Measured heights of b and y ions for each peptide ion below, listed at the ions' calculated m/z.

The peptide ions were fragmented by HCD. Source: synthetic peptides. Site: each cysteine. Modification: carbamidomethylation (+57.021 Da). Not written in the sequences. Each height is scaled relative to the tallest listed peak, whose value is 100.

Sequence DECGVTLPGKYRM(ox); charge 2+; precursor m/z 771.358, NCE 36
1) 767.39|100 "y6"
2) 981.52|36 "y8"
3) 462.13|33 "b4"
4) 245.08|30 "b2"
5) 405.11|26 "b3"
6) 880.47|18 "y7"
7) 384.20|17 "y6 2+"
8) 561.20|10 "b5"
9) 662.24|9 "b6"
10) 1137.61|9 "y10"
11) 649.32|8 "y11 2+"
12) 670.33|8 "y5"
13) 166.05|6 "y1"
14) 485.22|6 "y3"
15) 1080.59|5 "y9"
16) 322.15|3 "y2"
17) 569.31|3 "y10 2+"
18) 613.31|2 "y4"
19) 775.33|2 "b7"
20) 1297.64|2 "y11"

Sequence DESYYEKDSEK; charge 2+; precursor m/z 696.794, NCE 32
1) 898.42|100 "y7"
2) 245.08|86 "b2"
3) 574.76|73 "y9 2+"
4) 735.35|51 "y6"
5) 1148.51|51 "y9"
6) 332.11|48 "b3"
7) 1061.48|39 "y8"
8) 606.31|34 "y5"
9) 363.19|30 "y3"
10) 531.24|27 "y8 2+"
11) 147.11|25 "y1"
12) 478.21|24 "y4"
13) 639.28|19 "y10 2+"
14) 449.71|14 "y7 2+"
15) 1030.40|11 "b8"
16) 276.16|6 "y2"
17) 495.17|6 "b4"
18) 915.37|5 "b7"
19) 1246.47|5 "b10"
20) 658.24|3 "b5"
21) 1117.43|3 "b9"
22) 787.28|2 "b6"

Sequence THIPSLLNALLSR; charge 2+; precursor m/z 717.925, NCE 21
1) 352.20|100 "b3"
2) 1083.65|87 "y10"
3) 239.11|40 "b2"
4) 1196.74|13 "y11"
5) 598.87|7 "y11 2+"

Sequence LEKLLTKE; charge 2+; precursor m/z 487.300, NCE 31
1) 731.47|100 "y6"
2) 243.13|84 "b2"
3) 860.51|68 "y7"
4) 377.20|58 "y3"
5) 603.37|58 "y5"
6) 276.16|38 "y2"
7) 484.31|34 "b4"
8) 148.06|33 "y1"
9) 490.29|33 "y4"
10) 366.24|29 "y6 2+"
11) 430.76|19 "y7 2+"
12) 597.40|19 "b5"
13) 371.23|14 "b3"
14) 698.44|14 "b6"

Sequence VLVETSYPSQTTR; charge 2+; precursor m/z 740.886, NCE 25
1) 689.36|100 "y6"
2) 1040.50|49 "y9"
3) 1169.54|47 "y10"
4) 213.16|44 "b2"
5) 939.45|40 "y8"
6) 852.42|33 "y7"
7) 1268.61|28 "y11"
8) 312.23|16 "b3"
9) 441.27|10 "b4"
10) 634.81|8 "y11 2+"
11) 542.32|5 "b5"
12) 792.41|5 "b7"
13) 520.75|4 "y9 2+"
14) 629.35|4 "b6"
15) 377.21|3 "y3"
16) 592.30|3 "y5"
17) 276.17|2 "y2"
18) 691.35|2 "y12 2+"
19) 175.12|1 "y1"
20) 426.71|1 "y7 2+"
21) 505.27|1 "y4"
22) 585.28|1 "y10 2+"

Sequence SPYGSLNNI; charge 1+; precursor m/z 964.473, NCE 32
1) 405.18|100 "b4"
2) 492.21|86 "b5"
3) 185.09|55 "b2"
4) 605.29|46 "b6"
5) 719.34|42 "b7"
6) 348.16|40 "b3"
7) 246.14|23 "y2"
8) 833.38|23 "b8"
9) 360.19|21 "y3"
10) 877.44|20 "y8"
11) 617.33|7 "y6"
12) 780.39|7 "y7"

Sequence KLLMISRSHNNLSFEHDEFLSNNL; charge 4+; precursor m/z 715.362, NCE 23
1) 767.05|100 "b19 3+"
2) 910.78|97 "y23 3+"
3) 804.74|85 "b20 3+"
4) 909.78|43 "b23 3+"
5) 833.75|38 "b21 3+"
6) 871.77|33 "b22 3+"
7) 718.02|32 "b18 3+"
8) 132.10|17 "y1"
9) 246.14|14 "y2"
10) 704.40|8 "b12 2+"
11) 675.01|6 "b17 3+"
12) 873.09|6 "y22 3+"
13) 360.19|4 "y3"
14) 447.22|4 "y4"
15) 885.97|4 "b15 2+"
16) 1076.53|4 "b18 2+"
17) 1150.07|4 "b19 2+"
18) 242.19|3 "b2"
19) 432.24|3 "b11 3+"
20) 469.93|3 "b12 3+"
21) 590.83|3 "b10 2+"
22) 647.86|3 "b11 2+"
23) 954.50|3 "b16 2+"

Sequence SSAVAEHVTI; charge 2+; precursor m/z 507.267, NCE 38
1) 175.07|100 "b2"
2) 246.11|79 "b3"
3) 669.36|50 "y6"
4) 469.28|45 "y4"
5) 233.15|42 "y2"
6) 132.10|37 "y1"
7) 768.43|21 "y7"
8) 682.32|18 "b7"
9) 345.18|13 "b4"
10) 598.32|13 "y5"
11) 839.46|13 "y8"
12) 781.38|8 "b8"
13) 545.26|5 "b6"
14) 416.21|3 "b5"
15) 882.43|3 "b9"

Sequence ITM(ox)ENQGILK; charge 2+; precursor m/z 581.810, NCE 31
1) 801.45|100 "y7"
2) 948.48|91 "y8"
3) 525.27|85 "y9 2+"
4) 1049.53|50 "y9"
5) 260.20|48 "y2"
6) 672.40|44 "y6"
7) 147.11|41 "y1"
8) 215.14|38 "b2"
9) 474.74|35 "y8 2+"
10) 430.30|27 "y4"
11) 558.36|12 "y5"
12) 790.34|12 "b7"
13) 373.28|6 "y3"
14) 903.42|6 "b8"
15) 362.17|4 "b3"
16) 491.22|2 "b4"
17) 605.26|2 "b5"
18) 733.32|2 "b6"

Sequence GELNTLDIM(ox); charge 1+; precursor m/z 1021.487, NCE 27
1) 743.36|100 "b7"
2) 515.25|71 "b5"
3) 279.14|61 "y2"
4) 507.25|61 "y4"
5) 856.44|58 "b8"
6) 628.33|56 "b6"
7) 166.05|46 "y1"
8) 608.30|38 "y5"
9) 394.16|35 "y3"
10) 300.16|29 "b3"
11) 414.20|26 "b4"
12) 722.34|13 "y6"
13) 835.42|12 "y7"
14) 187.07|11 "b2"

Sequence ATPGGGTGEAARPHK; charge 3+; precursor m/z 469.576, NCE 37
1) 569.29|100 "y12 2+"
2) 865.46|75 "y8"
3) 679.40|69 "y6"
4) 173.09|41 "b2"
5) 608.36|41 "y5"
6) 617.82|32 "y13 2+"
7) 1137.58|30 "y12"
8) 540.78|28 "y11 2+"
9) 147.11|27 "y1"
10) 381.22|25 "y3"
11) 808.44|24 "y7"
12) 537.33|18 "y4"
13) 433.24|16 "y8 2+"
14) 483.76|14 "y9 2+"
15) 512.27|13 "y10 2+"
16) 966.51|13 "y9"
17) 1080.55|11 "y11"
18) 340.20|10 "y6 2+"
19) 284.17|7 "y2"
20) 1023.53|7 "y10"

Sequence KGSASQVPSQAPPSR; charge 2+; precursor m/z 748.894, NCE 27
1) 839.44|100 "y8"
2) 658.35|57 "b7"
3) 456.26|32 "y4"
4) 1041.53|17 "b11"
5) 938.51|16 "y9"
6) 1153.60|9 "y11"
7) 1368.69|9 "y14"
8) 527.29|8 "y5"
9) 1066.56|8 "y10"
10) 559.28|6 "b6"
11) 970.50|5 "b10"
12) 344.19|4 "b4"
13) 684.85|4 "y14 2+"
14) 742.38|3 "y7"
15) 175.12|2 "y1"
16) 186.12|2 "b2"
17) 359.20|2 "y3"
18) 431.22|2 "b5"
19) 1224.63|2 "y12"
20) 1311.67|2 "y13"

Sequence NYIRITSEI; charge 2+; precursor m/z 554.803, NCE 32
1) 831.49|100 "y7"
2) 977.51|71 "b8"
3) 132.10|47 "y1"
4) 718.41|38 "y6"
5) 848.46|26 "b7"
6) 278.11|18 "b2"
7) 761.43|16 "b6"
8) 547.30|15 "b4"
9) 660.38|8 "b5"
10) 994.56|8 "y8"
11) 391.20|7 "b3"
12) 261.14|3 "y2"
13) 348.18|3 "y3"

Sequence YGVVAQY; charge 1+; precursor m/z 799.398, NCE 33
1) 320.16|100 "b3"
2) 221.09|48 "b2"
3) 310.14|17 "y2"
4) 419.23|16 "b4"
5) 490.27|12 "b5"
6) 381.18|8 "y3"
7) 182.08|4 "y1"
8) 618.32|4 "b6"
9) 480.25|2 "y4"